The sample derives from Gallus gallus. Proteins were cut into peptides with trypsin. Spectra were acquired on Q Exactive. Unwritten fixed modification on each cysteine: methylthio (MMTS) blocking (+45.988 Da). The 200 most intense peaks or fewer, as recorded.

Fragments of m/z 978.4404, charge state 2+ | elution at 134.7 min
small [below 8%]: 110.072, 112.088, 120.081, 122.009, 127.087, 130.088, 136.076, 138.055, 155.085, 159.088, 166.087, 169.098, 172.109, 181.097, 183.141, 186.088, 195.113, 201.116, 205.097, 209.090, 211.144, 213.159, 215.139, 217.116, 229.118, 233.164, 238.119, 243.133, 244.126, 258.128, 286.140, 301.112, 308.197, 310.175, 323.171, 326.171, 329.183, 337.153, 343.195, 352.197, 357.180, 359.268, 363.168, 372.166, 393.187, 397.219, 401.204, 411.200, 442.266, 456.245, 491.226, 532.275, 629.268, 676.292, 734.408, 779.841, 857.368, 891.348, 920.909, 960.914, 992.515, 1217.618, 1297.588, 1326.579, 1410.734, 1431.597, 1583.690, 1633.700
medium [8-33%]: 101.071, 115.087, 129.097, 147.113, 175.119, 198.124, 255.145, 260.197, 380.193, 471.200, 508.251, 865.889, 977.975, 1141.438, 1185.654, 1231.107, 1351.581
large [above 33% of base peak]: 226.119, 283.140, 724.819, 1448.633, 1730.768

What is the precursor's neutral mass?
A neutral mass of 1954.866 Da follows from (m/z − 1.00728) × 2.

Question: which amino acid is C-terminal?
R = arginine.

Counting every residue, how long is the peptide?
It has 17 residues.

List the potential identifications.
PQPGQPPLYSGTFDCFR 0.99

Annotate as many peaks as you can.
101.071 imm Q, 112.088 imm R-NH3, 120.081 imm F, 136.076 imm Y, 175.119 y1+, 186.088 int. GQ, 195.113 int. PP, 198.124 a2+, 209.090 b2-NH3+, 211.144 int. PL, 226.119 b2+, 283.140 int. QPG, 308.197 int. PPL, 323.171 b3+, 352.197 a4+, 363.168 b4-NH3+, 380.193 b4+, 411.200 int. QPGQ, 491.226 b5-NH3+, 508.251 b5+, 676.292 y11++, 724.819 y12++, 779.841 y13-H2O++, 857.368 y15-NH3++, 865.889 y15++, 891.348 y7+, 920.909 y16-H2O++, 1141.438 y9+, 1351.581 y11+, 1431.597 y12-NH3+, 1448.633 y12+, 1633.700 y14+, 1730.768 y15+